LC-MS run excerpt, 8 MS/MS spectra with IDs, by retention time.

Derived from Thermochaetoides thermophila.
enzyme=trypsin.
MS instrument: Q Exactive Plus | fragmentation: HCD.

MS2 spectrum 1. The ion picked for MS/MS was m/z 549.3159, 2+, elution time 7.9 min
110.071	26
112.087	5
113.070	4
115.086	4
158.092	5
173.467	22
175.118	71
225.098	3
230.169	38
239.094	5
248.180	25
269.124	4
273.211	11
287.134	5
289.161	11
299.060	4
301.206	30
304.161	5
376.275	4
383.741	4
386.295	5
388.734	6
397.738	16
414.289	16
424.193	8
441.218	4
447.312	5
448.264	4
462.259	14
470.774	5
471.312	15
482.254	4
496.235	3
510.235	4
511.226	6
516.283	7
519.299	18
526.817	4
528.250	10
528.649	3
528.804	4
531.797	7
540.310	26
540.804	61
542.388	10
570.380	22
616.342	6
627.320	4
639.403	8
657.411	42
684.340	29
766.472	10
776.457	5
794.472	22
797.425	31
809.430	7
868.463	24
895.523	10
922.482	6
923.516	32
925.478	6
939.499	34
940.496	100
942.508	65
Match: [+229.1629]-ALGVSHER
Estimated confidence: 99%
Other candidates: none close
Formula: C44[13C]4H81N14[15N]O14
Error: -1.8 ppm
Explained intensity: 60%
Bonds covered: 7 of 7
Fragment matches:
110.071 → immonium H
112.087 → immonium R-NH3
158.092 → y1-NH3
175.118 → y1
225.098 → SH internal
230.169 → whole tag
273.211 → a1
287.134 → y2-NH3
301.206 → b1
304.161 → y2
386.295 → a2
388.734 → b6-H2O++
397.738 → b6++
414.289 → b2
424.193 → y3-NH3
441.218 → y3
462.259 → b7++
471.312 → b3
511.226 → y4-NH3
528.250 → y4
540.310 → parent-H2O++
540.804 → parent-NH3++
542.388 → a4
570.380 → b4
627.320 → y5
639.403 → b5-H2O
657.411 → b5
684.340 → y6
766.472 → a6
776.457 → b6-H2O
794.472 → b6
797.425 → y7
895.523 → a7
923.516 → b7

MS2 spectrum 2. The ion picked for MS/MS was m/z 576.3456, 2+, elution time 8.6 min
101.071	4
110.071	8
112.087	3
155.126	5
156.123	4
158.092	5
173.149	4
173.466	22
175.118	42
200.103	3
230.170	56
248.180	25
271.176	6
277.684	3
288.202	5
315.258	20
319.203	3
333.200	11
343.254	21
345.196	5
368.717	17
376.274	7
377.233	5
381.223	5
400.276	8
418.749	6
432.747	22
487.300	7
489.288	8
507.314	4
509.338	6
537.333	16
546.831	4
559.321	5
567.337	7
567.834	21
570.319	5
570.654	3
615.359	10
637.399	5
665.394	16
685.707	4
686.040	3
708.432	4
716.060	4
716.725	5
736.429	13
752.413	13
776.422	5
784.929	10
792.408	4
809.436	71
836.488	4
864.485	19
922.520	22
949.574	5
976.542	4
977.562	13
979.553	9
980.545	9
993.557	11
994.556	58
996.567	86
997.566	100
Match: [+229.1629]-IGHQAQLR
Estimated confidence: 99%
Other candidates: none close
Formula: C47[13C]4H87N16[15N]O13
Error: -0.6 ppm
Explained intensity: 51%
Bonds covered: 7 of 7
Fragment matches:
101.071 → immonium Q
110.071 → immonium H
112.087 → immonium R-NH3
158.092 → y1-NH3
175.118 → y1
200.103 → QA internal
230.170 → whole tag
271.176 → y2-NH3
288.202 → y2
315.258 → a1
333.200 → b4++
343.254 → b1
368.717 → b5++
400.276 → b2
432.747 → b6++
487.300 → y4
489.288 → b7++
509.338 → a3
537.333 → b3
567.337 → parent-H2O++
567.834 → parent-NH3++
615.359 → y5
637.399 → a4
665.394 → b4
708.432 → a5
736.429 → b5
752.413 → y6
792.408 → y7-NH3
809.436 → y7
836.488 → a6
864.485 → b6
949.574 → a7
977.562 → b7

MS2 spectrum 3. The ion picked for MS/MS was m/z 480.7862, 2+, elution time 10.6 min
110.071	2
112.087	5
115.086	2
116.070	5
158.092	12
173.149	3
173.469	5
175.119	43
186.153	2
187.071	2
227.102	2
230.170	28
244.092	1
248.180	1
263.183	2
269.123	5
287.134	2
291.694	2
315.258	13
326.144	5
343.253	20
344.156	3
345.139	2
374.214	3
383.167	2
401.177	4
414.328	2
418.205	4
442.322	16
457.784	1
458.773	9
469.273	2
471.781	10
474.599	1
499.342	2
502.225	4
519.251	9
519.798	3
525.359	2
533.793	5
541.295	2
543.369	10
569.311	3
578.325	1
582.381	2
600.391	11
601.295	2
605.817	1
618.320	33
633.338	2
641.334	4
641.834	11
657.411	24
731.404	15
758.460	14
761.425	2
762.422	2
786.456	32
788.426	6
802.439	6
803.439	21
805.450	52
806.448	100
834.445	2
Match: [+229.1629]-IVTGGER
Estimated confidence: 99%
Other candidates: none close
Formula: C38[13C]4H74N11[15N]O13
Error: -2.5 ppm
Explained intensity: 51%
Bonds covered: 6 of 6
Fragment matches:
112.087 → immonium R-NH3
158.092 → y1-NH3
175.119 → y1
187.071 → GE internal
230.170 → whole tag
244.092 → GGE internal
287.134 → y2-NH3
315.258 → a1
343.253 → b1
344.156 → y3-NH3
345.139 → TGGE internal
401.177 → y4-NH3
414.328 → a2
418.205 → y4
442.322 → b2
471.781 → parent-H2O++
502.225 → y5-NH3
519.251 → y5
525.359 → b3-H2O
543.369 → b3
582.381 → b4-H2O
600.391 → b4
601.295 → y6-NH3
618.320 → y6
657.411 → b5
758.460 → a6
786.456 → b6

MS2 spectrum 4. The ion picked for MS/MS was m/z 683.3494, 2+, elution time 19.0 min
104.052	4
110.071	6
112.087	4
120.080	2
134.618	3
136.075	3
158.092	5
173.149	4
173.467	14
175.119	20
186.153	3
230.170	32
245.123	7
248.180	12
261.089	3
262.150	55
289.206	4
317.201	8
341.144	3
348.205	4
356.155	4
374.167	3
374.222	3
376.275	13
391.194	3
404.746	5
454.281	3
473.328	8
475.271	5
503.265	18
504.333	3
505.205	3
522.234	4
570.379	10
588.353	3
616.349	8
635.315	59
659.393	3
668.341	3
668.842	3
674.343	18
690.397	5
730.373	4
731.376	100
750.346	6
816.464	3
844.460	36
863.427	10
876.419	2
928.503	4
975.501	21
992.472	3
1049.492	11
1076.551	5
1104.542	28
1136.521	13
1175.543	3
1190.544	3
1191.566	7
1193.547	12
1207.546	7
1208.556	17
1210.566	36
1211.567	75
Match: [+229.1629]-SGEIDIMESR
Estimated confidence: 99%
Other candidates: none close
Formula: C53[13C]4H97N14[15N]O21S
Error: +2.5 ppm
Explained intensity: 63%
Bonds covered: 9 of 9
Fragment matches:
104.052 → immonium M
112.087 → immonium R-NH3
158.092 → y1-NH3
175.119 → y1
230.170 → whole tag
245.123 → y2-NH3
261.089 → ME internal
262.150 → y2
289.206 → a1
317.201 → b1
374.167 → y3-NH3
374.222 → b2
391.194 → y3
475.271 → a3
503.265 → b3
505.205 → y4-NH3
522.234 → y4
588.353 → a4
616.349 → b4
635.315 → y5
674.343 → parent-H2O++
731.376 → b5
750.346 → y6
816.464 → a6
844.460 → b6
863.427 → y7
975.501 → b7
992.472 → y8
1049.492 → y9
1076.551 → a8
1104.542 → b8
1191.566 → b9

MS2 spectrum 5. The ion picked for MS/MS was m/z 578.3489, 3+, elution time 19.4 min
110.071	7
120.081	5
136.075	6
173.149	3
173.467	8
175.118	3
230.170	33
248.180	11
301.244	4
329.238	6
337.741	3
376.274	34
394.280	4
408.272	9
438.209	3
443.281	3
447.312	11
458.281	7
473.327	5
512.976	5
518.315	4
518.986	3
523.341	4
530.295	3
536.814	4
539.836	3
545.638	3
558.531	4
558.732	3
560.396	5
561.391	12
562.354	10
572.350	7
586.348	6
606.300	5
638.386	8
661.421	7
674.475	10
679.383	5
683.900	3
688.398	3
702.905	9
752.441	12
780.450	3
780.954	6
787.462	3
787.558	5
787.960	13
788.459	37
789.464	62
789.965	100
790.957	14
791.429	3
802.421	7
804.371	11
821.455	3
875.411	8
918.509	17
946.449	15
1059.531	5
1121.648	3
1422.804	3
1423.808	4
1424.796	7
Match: [+229.1629]-VEK[+229.1629]PC[+57.0215]VWK[+229.1629]
Estimated confidence: 99%
Other candidates: none close
Formula: C72[13C]12H136N15[15N]3O18S
Error: -3.8 ppm
Explained intensity: 27%
Bonds covered: 7 of 7
Fragment matches:
230.170 → whole tag
301.244 → a1
329.238 → b1
376.274 → y1
408.272 → b3++
458.281 → b2
536.814 → b5++
562.354 → y2
572.350 → parent-H2O+++
586.348 → b6++
638.386 → y6++
661.421 → y3
679.383 → b7++
702.905 → y7++
821.455 → y4
918.509 → y5

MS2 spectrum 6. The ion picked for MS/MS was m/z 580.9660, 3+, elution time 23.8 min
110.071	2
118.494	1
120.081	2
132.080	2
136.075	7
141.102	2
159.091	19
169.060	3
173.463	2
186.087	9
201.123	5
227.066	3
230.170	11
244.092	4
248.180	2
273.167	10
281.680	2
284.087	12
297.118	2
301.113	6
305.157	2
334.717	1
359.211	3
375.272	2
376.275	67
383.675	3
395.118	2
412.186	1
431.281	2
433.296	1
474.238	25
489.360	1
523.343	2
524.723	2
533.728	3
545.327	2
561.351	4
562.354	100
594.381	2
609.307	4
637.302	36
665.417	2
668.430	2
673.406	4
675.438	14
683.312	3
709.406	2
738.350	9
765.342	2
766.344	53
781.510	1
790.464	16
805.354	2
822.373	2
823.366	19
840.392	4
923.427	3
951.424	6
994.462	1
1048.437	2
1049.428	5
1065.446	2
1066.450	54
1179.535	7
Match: [+229.1629]-EDYEGQDLWK[+229.1629]
Estimated confidence: 99%
Other candidates: none close
Formula: C73[13C]8H119N15[15N]2O25
Error: -0.6 ppm
Explained intensity: 84%
Bonds covered: 9 of 9
Fragment matches:
136.075 → immonium Y
159.091 → immonium W
186.087 → GQ internal
230.170 → whole tag
244.092 → QD internal
273.167 → y2-NH3++
281.680 → y2++
301.113 → GQD internal
359.211 → b1
376.275 → y1
474.238 → b2
545.327 → y2-NH3
562.354 → y2
609.307 → a3
637.302 → b3
675.438 → y3
738.350 → a4
766.344 → b4
790.464 → y4
805.354 → b5-H2O
823.366 → b5
923.427 → a6
951.424 → b6
1048.437 → b7-H2O
1049.428 → b7-NH3
1066.450 → b7
1179.535 → b8

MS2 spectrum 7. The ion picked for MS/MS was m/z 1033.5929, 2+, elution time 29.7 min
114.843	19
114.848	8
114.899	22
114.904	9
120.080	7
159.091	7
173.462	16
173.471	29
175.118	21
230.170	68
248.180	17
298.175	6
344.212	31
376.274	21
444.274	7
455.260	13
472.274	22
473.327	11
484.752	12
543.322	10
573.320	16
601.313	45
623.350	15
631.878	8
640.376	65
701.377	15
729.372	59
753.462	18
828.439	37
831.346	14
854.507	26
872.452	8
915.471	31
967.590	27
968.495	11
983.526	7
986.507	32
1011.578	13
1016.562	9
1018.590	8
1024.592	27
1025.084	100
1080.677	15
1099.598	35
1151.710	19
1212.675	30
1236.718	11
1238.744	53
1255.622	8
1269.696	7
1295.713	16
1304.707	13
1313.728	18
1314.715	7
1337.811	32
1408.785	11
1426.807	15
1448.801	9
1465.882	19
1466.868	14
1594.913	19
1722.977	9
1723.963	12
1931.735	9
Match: [+229.1629]-NQEQVSALLTLPAPISR
Estimated confidence: 99%
Other candidates: none close
Formula: C88[13C]4H157N24[15N]O28
Error: -1.1 ppm
Explained intensity: 73%
Bonds covered: 13 of 16
Fragment matches:
175.118 → y1
230.170 → whole tag
298.175 → PIS internal
344.212 → b1
444.274 → a2
455.260 → y4-NH3
472.274 → b2
543.322 → y5
573.320 → a3
601.313 → b3
623.350 → y6-NH3
640.376 → y6
701.377 → a4
729.372 → b4
753.462 → y7
828.439 → b5
854.507 → y8
915.471 → b6
967.590 → y9
968.495 → b7-H2O
986.507 → b7
1024.592 → parent-H2O++
1025.084 → parent-NH3++
1080.677 → y10
1099.598 → b8
1151.710 → y11
1212.675 → b9
1238.744 → y12
1295.713 → b10-H2O
1313.728 → b10
1337.811 → y13
1408.785 → b11-H2O
1426.807 → b11
1465.882 → y14
1722.977 → y16

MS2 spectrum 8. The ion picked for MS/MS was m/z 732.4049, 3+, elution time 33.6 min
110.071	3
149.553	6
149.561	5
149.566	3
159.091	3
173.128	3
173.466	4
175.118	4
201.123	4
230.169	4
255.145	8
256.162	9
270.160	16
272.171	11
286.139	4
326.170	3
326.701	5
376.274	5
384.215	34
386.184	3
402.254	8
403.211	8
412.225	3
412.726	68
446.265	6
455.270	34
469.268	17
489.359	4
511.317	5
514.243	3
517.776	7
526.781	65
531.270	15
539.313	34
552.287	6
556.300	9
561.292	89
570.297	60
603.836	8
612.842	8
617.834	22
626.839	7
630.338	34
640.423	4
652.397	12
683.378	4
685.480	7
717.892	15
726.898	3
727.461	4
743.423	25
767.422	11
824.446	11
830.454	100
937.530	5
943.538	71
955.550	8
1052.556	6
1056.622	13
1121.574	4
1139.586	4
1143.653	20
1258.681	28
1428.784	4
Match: [+229.1629]-ATHLDGIDSLLSIVQMPR
Estimated confidence: 99%
Other candidates: none close
Formula: C93[13C]4H164N25[15N]O29S
Error: -2.5 ppm
Explained intensity: 86%
Bonds covered: 16 of 17
Fragment matches:
110.071 → immonium H
173.128 → SL-CO internal
175.118 → y1
201.123 → SL internal
230.169 → whole tag
255.145 → y2-NH3
270.160 → b3++
272.171 → y2
286.139 → LDG internal
326.701 → b4++
384.215 → b5++
386.184 → y3-NH3
402.254 → b2
403.211 → y3
412.726 → b6++
469.268 → b7++
511.317 → a3
514.243 → y4-NH3
517.776 → b8-H2O++
526.781 → b8++
531.270 → y4
539.313 → b3
561.292 → b9-H2O++
570.297 → b9++
617.834 → b10-H2O++
626.839 → b10++
630.338 → y5
652.397 → b4
683.378 → b11++
717.892 → b12-H2O++
726.898 → b12++
743.423 → y6
767.422 → b5
824.446 → b6
830.454 → y7
937.530 → b7
943.538 → y8
1052.556 → b8
1056.622 → y9
1121.574 → b9-H2O
1139.586 → b9
1143.653 → y10
1258.681 → y11
1428.784 → y13